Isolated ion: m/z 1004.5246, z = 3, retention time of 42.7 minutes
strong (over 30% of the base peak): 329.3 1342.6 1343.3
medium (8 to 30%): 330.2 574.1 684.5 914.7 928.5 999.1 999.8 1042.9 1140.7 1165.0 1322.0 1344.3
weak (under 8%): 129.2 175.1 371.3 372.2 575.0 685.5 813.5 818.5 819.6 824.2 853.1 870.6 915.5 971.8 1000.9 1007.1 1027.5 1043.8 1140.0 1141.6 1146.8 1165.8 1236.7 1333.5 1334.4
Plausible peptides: {"RVDVVDEDVLPEKNQEPPALARPDPGR": "90%"}
Calculated mass: 3010.5472 Da
Precursor mass error: +1.6 ppm
Intensity explained: 52%
Backbone bonds with an ion: 9 of 26
Source protein: Zinc finger protein 185 (Zfp185, G5E8W8)
Position in protein: 213-239
Species: Mus musculus
Measured neutral mass: 3010.552 Da
Marked peaks: 129.2 a_1, 175.1 y_1, 329.3 y_3, 371.3 b_3, 372.2 b_3 M+1, 574.1 y_11^2, 684.5 b_6, 685.5 b_6 M+1, 813.5 b_7, 928.5 b_8, 1027.5 b_9, 1042.9 y_19^2, 1140.7 b_10, 1141.6 b_10 M+1, 1146.8 y_11, 1165.0 y_21^2, 1342.6 b_24^2

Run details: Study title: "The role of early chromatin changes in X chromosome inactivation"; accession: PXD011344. This one is from Mus musculus. Nuclear extracts, anti-FLAG M2 magnetic bead IP, on-bead trypsin/LysC digestion, C18 StageTip desalting; nano-LC on 50 cm C18 column, 100 min gradient, Orbitrap Fusion with HCD fragmentation and ion trap MS2; label-free quantification. The sample: strain: TX1072 female embryonic stem cell line or derived clone; material: embryonic stem cell nuclear extract; extract: anti-FLAG immunoprecipitation, on-bead digest. Cleavage enzyme: trypsin. The spectra come from Orbitrap Fusion, and fragmentation was by HCD. Low-resolution MS/MS; allow 0.5 m/z on fragment masses.